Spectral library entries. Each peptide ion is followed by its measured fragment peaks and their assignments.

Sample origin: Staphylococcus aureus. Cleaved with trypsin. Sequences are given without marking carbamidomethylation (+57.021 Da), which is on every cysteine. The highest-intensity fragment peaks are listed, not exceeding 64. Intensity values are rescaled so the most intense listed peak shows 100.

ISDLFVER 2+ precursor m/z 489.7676
69.071 2
70.066 6
72.081 19 imm V
84.045 4 imm E-H2O
84.081 9
86.097 100 imm L/I
87.056 2
97.717 2
102.055 7 imm E
110.072 3
120.081 17 imm F
129.102 16
130.086 3
133.086 2
136.076 10
147.113 8
155.082 2
160.042 3
171.149 2
172.072 3
173.129 7 a2+
175.119 11 y1+
178.054 2
183.113 3 b2-H2O+
186.124 5
197.129 4
201.124 24 b2+
210.026 3
215.139 10
216.098 2
228.135 2
229.118 16 internal DL
233.164 11
235.145 5
243.134 32
260.197 4
263.138 3
277.118 2
279.029 4
298.140 4 b3-H2O+
304.160 2 y2+
316.150 6 b3+
358.162 2
361.221 4
403.230 4 y3+
409.220 4
456.318 4
474.307 3
507.220 2
538.265 6
550.297 8 y4+
585.332 2
597.875 2
598.374 3
603.337 4
637.334 6
663.382 7 y5+
684.404 2
717.379 4
723.335 3
736.403 10
737.392 2
778.409 8 y6+
865.442 14 y7+
Assignment confidence: 99%

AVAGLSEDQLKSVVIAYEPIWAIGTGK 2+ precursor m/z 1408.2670
195.015 34
197.011 12
204.135 9 y2+
305.183 13 y3+
344.194 10 y4-H2O+
347.014 16
349.008 10
362.204 73 y4+
384.261 10 a5+
397.224 11 internal PIW
412.257 9 b5+
468.264 19 internal PIWA
475.289 50 y5+
546.326 56 y6+
573.255 13
581.347 9 internal PIWAI
732.407 59 y7+
743.360 18 b8+
747.393 7
760.381 16
854.410 7
871.419 33 b9+
903.485 7
942.546 100 y9+
944.510 8
966.484 10 b10-H2O+
984.502 35 b10+
1071.594 29 y10+
1112.601 10 b11+
1132.588 9
1181.624 8 b12-H2O+
1199.631 23 b12+
1216.635 7 y11-H2O+
1234.651 31 y11+
1270.697 9 a13+
1280.693 24 b13-H2O+
1287.692 12 y24++
1298.704 27 b13+
1305.691 57 y12+
1323.729 10
1340.741 9
1390.752 10
1397.775 41 b14+
1399.771 31 precursor-NH3++
1418.775 51 y13+
1510.856 42 b15+
1517.842 42 y14+
1581.895 22 b16+
1616.910 12 y15+
1703.935 51 y16+
1744.966 17 b17+
1745.946 11
1832.047 24 y17+
1837.893 8
1856.002 7 b18-H2O+
1873.996 45 b18+
1945.118 12 y18+
2073.179 10 y19+
2084.143 16 b20+
2270.202 7 b21+
2341.257 9 b22+
2404.264 8 y22+
2454.376 8
2455.323 16
Assignment confidence: 99%